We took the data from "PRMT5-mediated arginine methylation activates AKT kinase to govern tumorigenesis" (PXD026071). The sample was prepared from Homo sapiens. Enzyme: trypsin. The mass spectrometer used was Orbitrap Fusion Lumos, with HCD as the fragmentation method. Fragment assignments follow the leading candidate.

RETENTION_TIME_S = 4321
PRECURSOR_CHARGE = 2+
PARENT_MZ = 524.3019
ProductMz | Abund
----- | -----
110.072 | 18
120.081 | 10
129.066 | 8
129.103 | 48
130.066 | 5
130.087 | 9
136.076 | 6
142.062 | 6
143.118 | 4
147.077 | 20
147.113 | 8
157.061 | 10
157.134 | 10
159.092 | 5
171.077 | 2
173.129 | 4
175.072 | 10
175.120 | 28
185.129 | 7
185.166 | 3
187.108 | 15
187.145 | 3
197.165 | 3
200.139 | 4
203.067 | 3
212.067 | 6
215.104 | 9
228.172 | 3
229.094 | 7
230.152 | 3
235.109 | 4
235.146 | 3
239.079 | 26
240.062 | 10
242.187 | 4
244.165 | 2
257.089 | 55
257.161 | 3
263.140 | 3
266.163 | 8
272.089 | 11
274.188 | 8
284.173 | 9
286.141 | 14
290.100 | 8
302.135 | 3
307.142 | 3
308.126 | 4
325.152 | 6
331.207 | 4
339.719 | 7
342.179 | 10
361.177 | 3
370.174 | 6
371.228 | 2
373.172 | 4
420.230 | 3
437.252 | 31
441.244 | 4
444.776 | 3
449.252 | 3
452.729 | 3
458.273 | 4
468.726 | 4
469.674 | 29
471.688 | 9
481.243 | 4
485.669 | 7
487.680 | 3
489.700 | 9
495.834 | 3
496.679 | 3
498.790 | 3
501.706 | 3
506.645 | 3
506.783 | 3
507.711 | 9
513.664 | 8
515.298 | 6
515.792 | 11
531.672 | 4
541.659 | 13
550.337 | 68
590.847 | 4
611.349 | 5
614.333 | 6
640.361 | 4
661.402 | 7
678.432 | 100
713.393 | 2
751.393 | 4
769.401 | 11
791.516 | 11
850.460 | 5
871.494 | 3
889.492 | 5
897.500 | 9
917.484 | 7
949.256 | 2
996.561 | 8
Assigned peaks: 175.12 y1, 274.19 y2, 437.25 y3, 550.34 y4, 678.43 y5, 339.72 y5(2+), 791.52 y6, 257.09 b2, 370.17 b3, 611.35 b5, 257.16 y2-17, 420.23 y3-17, 661.40 y5-17, 331.21 y5-17(2+), 239.08 b2-18, 240.06 b2-17, 481.24 b4-17, 229.09 a2, 342.18 a3, 515.30 parent-18(2+), 515.79 parent-17(2+), 235.15 int. YV-28, 242.19 int. IK, 263.14 int. YV, 136.08 imm(Y)
Rank 1: (+27.99)-NNIKLYVR
Estimated confidence: strong
Modified residues: formylation on the N-terminus
Molecular formula: C47H78N14O13
Calculated monoisotopic mass: 1046.5873 Da
Error: +1.9 ppm
Matched intensity: 45%
Bonds covered: 6 of 7
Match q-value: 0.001
Order not shown by the fragments: N1-N2